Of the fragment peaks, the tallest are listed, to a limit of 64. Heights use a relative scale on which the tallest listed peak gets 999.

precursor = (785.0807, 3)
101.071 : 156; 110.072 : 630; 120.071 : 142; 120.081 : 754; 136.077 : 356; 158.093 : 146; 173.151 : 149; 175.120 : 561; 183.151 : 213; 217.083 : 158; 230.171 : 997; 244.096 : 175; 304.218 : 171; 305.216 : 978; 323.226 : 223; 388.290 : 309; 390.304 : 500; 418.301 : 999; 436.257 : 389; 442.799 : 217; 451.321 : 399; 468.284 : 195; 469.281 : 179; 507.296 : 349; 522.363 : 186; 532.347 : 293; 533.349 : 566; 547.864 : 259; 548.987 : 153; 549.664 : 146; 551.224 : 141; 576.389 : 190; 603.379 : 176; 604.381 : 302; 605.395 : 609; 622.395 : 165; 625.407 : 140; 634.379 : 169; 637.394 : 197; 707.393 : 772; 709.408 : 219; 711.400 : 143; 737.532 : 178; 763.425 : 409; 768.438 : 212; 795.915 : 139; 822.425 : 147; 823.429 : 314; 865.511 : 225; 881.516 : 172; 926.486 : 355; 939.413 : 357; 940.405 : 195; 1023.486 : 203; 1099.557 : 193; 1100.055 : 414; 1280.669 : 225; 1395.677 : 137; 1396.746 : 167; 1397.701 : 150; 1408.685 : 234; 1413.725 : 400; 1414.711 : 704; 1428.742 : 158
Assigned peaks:
175.12	y1 +R
304.22	y2^2+ +K(+304.21)
865.51	y4 +EE
795.92	y10^2+
418.30	b1 +(+304.21)-I
634.38	b3 +SE
763.43	b4 +E
926.49	b5 +Y
158.09	y1-NH3
390.30	a1
101.07	immonium Q
120.08	immonium F
136.08	immonium Y
305.22	whole tag
ID: (+304.21)-ISEEYFAQTDEEK(+304.21)R
Estimated confidence: 99%
Modifications: a TMTpro tag on the N-terminus and a TMTpro tag on K13
Chemical formula: C91[13C]14H163N21[15N]4O35
Calculated monoisotopic mass: 2352.2095 Da
Intensity explained: 30%
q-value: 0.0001
From protein: High affinity cAMP-specific and IBMX-insensitive 3',5'-cyclic phosphodiesterase 8B (Pde8b, E9Q4S1)
Protein positions: 779-792
Measured neutral mass: 2352.220 Da
Residues the ladder does not order: S2-E3, F6-D10

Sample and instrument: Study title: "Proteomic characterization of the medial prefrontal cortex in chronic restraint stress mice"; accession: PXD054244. The sample was prepared from Mus musculus. Experimental condition: material: medial prefrontal cortex. Cleaved with trypsin. Acquisition was done on Orbitrap Fusion Lumos.